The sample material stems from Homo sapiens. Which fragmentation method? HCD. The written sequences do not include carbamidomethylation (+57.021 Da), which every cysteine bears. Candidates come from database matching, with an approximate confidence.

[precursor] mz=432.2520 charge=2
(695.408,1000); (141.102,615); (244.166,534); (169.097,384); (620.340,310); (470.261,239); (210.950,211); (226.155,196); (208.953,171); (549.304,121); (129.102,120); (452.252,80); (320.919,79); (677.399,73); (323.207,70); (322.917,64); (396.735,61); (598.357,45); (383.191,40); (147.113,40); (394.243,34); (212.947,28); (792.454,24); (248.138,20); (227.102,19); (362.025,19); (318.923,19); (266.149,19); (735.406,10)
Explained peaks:
* 695.41 = y6
* 141.10 = a2
* 244.17 = y2
* 169.10 = b2
* 620.34 = b6
* 470.26 = y4
* 226.16 = y2-18
* 549.30 = internal-PPKPE
* 129.10 = y1-18
* 452.25 = y4-18
* 677.40 = y6-18
* 323.21 = internal-PPK
* 396.74 = y7^2
* 598.36 = y5
* 147.11 = y1
* 394.24 = b4
* 792.45 = y7
* 248.14 = b3-18
* 227.10 = internal-PE
* 266.15 = b3
Assignment: APPKPEPK (almost certain)
Modified residues: none
Calculated mass: 862.4913 Da
Matched intensity: 86%